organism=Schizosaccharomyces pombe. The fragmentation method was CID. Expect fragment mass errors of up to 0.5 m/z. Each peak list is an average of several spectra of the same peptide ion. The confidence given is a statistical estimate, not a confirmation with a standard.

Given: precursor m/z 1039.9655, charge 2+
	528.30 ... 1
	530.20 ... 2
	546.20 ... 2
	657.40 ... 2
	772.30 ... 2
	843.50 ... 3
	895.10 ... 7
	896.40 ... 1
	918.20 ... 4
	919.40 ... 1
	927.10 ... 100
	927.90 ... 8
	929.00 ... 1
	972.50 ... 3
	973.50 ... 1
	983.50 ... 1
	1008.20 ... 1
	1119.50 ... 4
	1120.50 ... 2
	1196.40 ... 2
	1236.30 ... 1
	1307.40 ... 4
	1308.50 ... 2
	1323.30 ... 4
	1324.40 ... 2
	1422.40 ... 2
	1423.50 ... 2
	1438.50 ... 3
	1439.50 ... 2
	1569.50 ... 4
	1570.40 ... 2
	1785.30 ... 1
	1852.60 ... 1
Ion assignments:
y4+	528.30
y5+	657.40
y6+	772.30
y7+	843.50
y8+	972.50
y9+	1119.50
y11+	1323.30
y12+	1438.50
y13+	1569.50
y15++	927.10
b11+	1307.40
b12+	1422.40
y8+ iso1	973.50
y9+ iso1	1120.50
b11+ iso1	1308.50
y11+ iso1	1324.40
b12+ iso1	1423.50
y12+ iso1	1439.50
y13+ iso1	1570.40
Likeliest peptide: LLPWMDGM[Oxidation]FEADEAYFK
Probability correct: 0.90
Next best: LLPWM[Oxidation]DGMFEADEAYFK (prob. 0.05)
Elemental formula: C97H135N19O28S2 | Calculated mass: 2077.9165 Da | Explained intensity: 81% | Bonds covered: 10 of 16 | Species: Schizosaccharomyces pombe | Residues the ladder does not order: P3-W4, G7-M8, A14-K17